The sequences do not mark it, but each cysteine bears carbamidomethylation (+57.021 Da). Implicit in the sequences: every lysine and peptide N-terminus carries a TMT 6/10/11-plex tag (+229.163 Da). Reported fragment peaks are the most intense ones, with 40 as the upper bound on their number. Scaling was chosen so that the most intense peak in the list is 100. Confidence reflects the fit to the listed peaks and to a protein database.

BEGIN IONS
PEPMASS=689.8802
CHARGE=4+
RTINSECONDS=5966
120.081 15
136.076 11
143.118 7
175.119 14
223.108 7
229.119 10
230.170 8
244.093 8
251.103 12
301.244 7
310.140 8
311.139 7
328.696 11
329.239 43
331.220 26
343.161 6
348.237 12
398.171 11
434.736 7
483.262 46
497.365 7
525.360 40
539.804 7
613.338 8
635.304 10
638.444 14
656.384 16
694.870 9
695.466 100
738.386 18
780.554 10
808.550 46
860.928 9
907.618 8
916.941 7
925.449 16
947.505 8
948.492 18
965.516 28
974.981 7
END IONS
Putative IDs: {"VPVLGIVENMSYFIPPDLPDRR": "99%"}
Modifications: only the fixed ones; Formula: C124[13C]4H203N30[15N]O34S; Calculated monoisotopic mass: 2755.4934 Da; Precursor mass error: -0.6 ppm; Matched intensity: 97%; Protein's organism: Synechococcus elongatus; Neutral mass: 2755.492 Da
Assigned peaks: y1 175.119, y2 331.220, y5 656.384, y5^2 328.696, y7^2 434.736, y8 965.516, y8^2 483.262, y9^2 539.804, y10^2 613.338, y11^2 694.870, y12^2 738.386, y14^2 860.928, y15^2 925.449, y16^2 974.981, b1 329.239, b3 525.360, b4 638.444, b5 695.466, b6 808.550, b7 907.618, y8-H2O 947.505, y8-NH3 948.492, y15-NH3^2 916.941, a1 301.244, a3 497.365, a6 780.554, internal SY-CO 223.108, internal VE 229.119, internal EN 244.093, internal SY 251.103, internal PPD 310.140, internal YF 311.139, internal VEN 343.161, internal SYF 398.171, internal PPDLPD 635.304, immonium F 120.081, immonium Y 136.076, whole tag 230.170

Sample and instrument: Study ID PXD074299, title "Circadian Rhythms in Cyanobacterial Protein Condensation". The sample was prepared from Synechococcus elongatus PCC 7942 = FACHB-805. Cleaved with trypsin. Spectra were acquired by HCD fragmentation; the instrument was Orbitrap Fusion Lumos.